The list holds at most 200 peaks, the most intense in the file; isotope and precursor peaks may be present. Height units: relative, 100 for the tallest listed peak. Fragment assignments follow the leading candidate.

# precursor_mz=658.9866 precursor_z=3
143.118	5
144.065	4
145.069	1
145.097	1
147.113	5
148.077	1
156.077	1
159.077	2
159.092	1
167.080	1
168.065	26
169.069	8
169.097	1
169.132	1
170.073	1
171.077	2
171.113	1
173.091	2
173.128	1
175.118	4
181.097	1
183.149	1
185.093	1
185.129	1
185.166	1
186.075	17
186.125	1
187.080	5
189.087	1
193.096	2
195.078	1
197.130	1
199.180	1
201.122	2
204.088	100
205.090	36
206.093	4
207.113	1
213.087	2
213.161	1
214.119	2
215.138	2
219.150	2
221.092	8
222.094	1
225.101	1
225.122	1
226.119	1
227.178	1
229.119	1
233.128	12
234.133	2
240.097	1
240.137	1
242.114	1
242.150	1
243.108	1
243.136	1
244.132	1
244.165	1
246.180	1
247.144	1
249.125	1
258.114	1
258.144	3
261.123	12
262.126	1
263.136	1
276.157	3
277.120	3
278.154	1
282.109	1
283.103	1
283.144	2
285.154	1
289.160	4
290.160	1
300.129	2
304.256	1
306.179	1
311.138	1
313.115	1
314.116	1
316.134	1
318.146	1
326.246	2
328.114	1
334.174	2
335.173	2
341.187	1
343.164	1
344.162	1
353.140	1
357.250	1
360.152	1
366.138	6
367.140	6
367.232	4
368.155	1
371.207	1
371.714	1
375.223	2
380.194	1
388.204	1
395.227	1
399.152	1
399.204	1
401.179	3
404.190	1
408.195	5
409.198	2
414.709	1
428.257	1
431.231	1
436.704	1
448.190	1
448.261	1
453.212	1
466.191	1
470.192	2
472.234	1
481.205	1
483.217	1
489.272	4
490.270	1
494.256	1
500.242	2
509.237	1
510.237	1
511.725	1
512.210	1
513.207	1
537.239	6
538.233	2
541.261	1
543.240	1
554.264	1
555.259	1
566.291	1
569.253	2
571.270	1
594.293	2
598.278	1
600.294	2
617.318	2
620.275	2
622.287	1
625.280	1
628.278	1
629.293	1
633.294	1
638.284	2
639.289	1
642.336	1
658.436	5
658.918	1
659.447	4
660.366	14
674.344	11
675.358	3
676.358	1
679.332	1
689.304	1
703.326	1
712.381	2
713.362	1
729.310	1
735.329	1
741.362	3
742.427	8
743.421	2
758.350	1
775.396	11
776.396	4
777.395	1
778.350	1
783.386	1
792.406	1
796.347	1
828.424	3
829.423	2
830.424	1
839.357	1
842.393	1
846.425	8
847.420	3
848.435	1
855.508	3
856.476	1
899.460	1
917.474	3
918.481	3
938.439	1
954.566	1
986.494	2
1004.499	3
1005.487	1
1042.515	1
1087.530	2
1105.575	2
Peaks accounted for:
  147.113 y1 +K
  276.157 y2 +E
  375.223 y3 +V
  489.272 y4 +N
  617.318 y5 +Q
  674.344 y6 +G
  775.396 y7 +T
  388.204 y7++
  846.425 y8 +A
  917.474 y9 +A
  1004.499 y10 +S
  221.092 b2 +YG
  334.174 b3 +I
  431.231 b4 +P
  594.293 b5 +Y
  741.362 b6 +F
  258.144 y2-H2O
  472.234 y4-NH3
  600.294 y5-NH3
  828.424 y8-H2O
  414.709 y8-H2O++
  899.460 y9-H2O
  986.494 y10-H2O
  1087.530 y11-H2O
  193.096 a2
  306.179 a3
  713.362 a6
  300.129 GQN internal
  401.179 TGQN internal
  638.284 PYFET internal
  222.094 b2 isotope
  639.289 PYFET internal isotope
  776.396 y7 isotope
  777.395 y7 2nd isotope
  829.423 y8-H2O isotope
  830.424 y8-H2O 2nd isotope
  918.481 y9 isotope
Best hit: YGIPYFETSAATGQNVEK 99%
Calculated monoisotopic mass: 1973.9371 Da; Precursor mass error: +0.5 ppm; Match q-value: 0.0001; Organism: Homo sapiens; Residues whose order the peaks leave open: Y1-G2, E7-T8

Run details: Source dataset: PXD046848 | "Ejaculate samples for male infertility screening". This sample is of Homo sapiens origin. Experimental condition: material: seminal plasma; clinical group: healthy normozoospermic fertile. Cleaved with trypsin. Instrument used: Q Exactive HF.